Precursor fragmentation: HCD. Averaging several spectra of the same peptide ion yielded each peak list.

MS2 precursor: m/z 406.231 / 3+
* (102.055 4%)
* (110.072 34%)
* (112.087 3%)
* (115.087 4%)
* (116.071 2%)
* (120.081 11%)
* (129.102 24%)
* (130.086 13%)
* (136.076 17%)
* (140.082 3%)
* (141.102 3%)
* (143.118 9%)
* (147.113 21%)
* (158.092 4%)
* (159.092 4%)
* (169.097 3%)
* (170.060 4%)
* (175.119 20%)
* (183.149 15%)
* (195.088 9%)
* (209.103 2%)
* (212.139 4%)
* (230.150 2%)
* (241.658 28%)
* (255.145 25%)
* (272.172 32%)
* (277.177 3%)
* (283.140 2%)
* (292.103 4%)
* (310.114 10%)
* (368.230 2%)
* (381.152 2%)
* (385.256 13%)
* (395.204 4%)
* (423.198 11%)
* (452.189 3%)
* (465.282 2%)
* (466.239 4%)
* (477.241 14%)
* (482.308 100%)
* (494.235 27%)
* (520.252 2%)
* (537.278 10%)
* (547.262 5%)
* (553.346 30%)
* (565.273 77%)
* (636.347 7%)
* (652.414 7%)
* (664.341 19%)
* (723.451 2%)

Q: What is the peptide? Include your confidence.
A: HGDLAAVAPLPR, probability 0.99

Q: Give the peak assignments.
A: y4 = 482.31; b6 = 565.27; Imm-H = 110.07; y2 = 272.17; y5 = 553.35; y4^2 = 241.66; b5 = 494.24; y2-NH3 = 255.15; y1 = 175.12; b7 = 664.34; y3 = 385.26; b4 = 423.20; a6 = 537.28; b3 = 310.11; b2 = 195.09; y6 = 652.41; a7 = 636.35; b6-H2O = 547.26; y1-NH3 = 158.09; a5 = 466.24; b3-H2O = 292.10; a4 = 395.20; int AP = 169.10; y5^2 = 277.18; int AP-CO = 141.10; Imm-R-NH3 = 112.09; y4-NH3 = 465.28; b6^2 = 283.14; y7 = 723.45; y3-NH3 = 368.23